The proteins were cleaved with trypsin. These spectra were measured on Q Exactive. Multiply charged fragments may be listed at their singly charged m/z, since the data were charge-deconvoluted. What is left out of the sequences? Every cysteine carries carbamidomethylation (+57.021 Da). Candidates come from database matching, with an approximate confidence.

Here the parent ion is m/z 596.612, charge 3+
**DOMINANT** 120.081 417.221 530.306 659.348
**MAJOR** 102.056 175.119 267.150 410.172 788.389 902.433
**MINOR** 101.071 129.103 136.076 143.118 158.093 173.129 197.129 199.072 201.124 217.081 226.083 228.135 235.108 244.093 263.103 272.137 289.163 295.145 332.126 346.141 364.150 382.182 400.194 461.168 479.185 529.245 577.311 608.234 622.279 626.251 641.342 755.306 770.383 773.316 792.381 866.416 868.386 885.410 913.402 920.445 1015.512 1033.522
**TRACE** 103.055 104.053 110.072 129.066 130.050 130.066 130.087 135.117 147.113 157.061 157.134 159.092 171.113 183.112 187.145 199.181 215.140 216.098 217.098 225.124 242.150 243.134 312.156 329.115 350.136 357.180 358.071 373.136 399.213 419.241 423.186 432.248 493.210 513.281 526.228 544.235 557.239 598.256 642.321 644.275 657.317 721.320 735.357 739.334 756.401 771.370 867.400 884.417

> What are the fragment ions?
y1 175.119; y2 289.163; y3 417.221; y4 530.306; y5 659.348; y6 788.389; y7 902.433; y8 1015.512; b2 295.145; b3 410.172; b4 557.239; b5 644.275; b6 773.316; y1-NH3 158.093; y2-NH3 272.137; y3-H2O 399.213; y3-NH3 400.194; y4-NH3 513.281; y5-H2O 641.342; y5-NH3 642.321; y6-H2O 770.383; y6-NH3 771.370; y7-H2O 884.417; y7-NH3 885.410; b6-H2O 755.306; b7-H2O 868.386; a2 267.150; a4 529.245; int SE-H2O 199.072; int EI-CO 215.140; int NE-CO 216.098; int SE 217.081; int FS-H2O 217.098; int EI-H2O 225.124; int NE-H2O 226.083; int IN 228.135; int FS 235.108; int IQ 242.150; int EI 243.134; int NE 244.093; int FD 263.103; int DFS-H2O 332.126; int FSE-H2O 346.141; int DFS 350.136; int EIN 357.180; int FSE 364.150; int NEE 373.136; immonium Q 101.071; immonium E 102.056; immonium F 120.081

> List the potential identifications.
1) FFDFSEINEEIQNR	99%

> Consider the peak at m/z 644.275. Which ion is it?
m/z 644.275 = b5; the first 5 residues (FFDFS), charge 1+.

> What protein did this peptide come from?
Dynamin, putative (Tb03.48K5.290, Q582R3), residues 90 to 103; number of other genes with the same peptide: 1.

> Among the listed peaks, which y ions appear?
y1, y2, y3, y4, y5, y6, y7 and y8.